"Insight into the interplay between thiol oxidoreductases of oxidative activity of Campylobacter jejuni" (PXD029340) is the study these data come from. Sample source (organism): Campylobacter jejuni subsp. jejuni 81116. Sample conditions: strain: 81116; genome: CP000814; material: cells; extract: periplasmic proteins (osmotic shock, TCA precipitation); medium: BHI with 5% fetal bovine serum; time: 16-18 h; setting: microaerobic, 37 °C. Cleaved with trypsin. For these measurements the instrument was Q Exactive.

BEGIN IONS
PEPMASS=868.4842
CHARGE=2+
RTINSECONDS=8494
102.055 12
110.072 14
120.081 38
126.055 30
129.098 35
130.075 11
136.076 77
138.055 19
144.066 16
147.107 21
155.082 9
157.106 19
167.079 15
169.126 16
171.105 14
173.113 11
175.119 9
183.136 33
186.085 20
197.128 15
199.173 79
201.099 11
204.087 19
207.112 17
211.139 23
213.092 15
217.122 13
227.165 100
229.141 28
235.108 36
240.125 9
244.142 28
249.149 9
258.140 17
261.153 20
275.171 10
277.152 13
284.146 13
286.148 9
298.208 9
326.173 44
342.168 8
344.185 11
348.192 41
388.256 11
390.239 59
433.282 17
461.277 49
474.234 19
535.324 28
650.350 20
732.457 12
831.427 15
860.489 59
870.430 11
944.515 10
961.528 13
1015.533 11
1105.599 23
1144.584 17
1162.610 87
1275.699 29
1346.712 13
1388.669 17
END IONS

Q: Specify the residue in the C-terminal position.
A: K (lysine).

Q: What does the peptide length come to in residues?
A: The peptide is 16 residues long.

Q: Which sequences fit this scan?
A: IIYAIGGSTPLDFLQK
Match probability: 0.99
Other candidates: nothing close

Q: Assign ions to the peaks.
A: 275.171 y2; 388.256 y3; 535.324 y4; 650.350 y5; 860.489 y7; 961.528 y8; 1105.599 y10; 1162.610 y11; 1275.699 y12; 390.239 b3; 461.277 b4; 944.515 y8-NH3; 433.282 a4; 326.173 int PLD; 348.192 int IYA; 120.081 imm(F); 136.076 imm(Y)

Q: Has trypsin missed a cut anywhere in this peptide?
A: None present.

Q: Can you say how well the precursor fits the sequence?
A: Calculation gives m/z 868.4851, hence an error of -1.0 ppm.

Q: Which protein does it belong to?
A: Cbb3-type cytochrome oxidase assembly protein CcoS (CNS02_01905, A0A5T1B292), residues 244 to 259 (shared; other genes: 30).

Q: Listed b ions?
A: b3 and b4.